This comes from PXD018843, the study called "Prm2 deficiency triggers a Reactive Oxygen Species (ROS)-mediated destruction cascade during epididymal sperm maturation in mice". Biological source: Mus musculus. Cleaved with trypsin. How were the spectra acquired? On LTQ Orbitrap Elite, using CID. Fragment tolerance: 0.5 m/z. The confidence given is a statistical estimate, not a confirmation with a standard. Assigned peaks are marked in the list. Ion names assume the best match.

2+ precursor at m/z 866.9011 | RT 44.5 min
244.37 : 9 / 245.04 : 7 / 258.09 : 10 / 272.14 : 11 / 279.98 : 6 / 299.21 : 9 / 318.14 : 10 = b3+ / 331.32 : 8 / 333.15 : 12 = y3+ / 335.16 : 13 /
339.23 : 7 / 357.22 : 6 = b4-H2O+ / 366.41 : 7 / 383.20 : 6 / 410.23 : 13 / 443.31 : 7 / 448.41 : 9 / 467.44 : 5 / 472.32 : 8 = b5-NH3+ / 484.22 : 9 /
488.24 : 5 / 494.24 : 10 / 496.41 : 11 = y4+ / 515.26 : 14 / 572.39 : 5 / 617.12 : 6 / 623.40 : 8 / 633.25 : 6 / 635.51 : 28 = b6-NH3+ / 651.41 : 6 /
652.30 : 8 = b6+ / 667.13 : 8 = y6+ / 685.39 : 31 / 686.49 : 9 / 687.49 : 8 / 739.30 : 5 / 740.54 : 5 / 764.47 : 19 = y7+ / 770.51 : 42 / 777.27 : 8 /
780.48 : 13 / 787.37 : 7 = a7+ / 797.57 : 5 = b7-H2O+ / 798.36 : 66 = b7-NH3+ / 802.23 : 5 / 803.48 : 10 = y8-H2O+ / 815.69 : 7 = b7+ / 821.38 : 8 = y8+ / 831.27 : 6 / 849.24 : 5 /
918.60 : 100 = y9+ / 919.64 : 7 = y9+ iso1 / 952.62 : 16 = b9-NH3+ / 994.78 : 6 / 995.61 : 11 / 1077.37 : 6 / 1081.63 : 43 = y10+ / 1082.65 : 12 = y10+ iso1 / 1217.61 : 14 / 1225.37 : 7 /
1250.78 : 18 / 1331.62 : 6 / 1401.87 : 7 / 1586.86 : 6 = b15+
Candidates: {"GFIGNYYPGPGNYGEK": 0.99}
Modified residues: none; Formula: C81H109N19O24; Explained intensity: 49%; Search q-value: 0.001; Observed mass: 1731.788 Da; Residues the ladder does not order: G1-I3, G4-Y6, G11-N12, G14-E15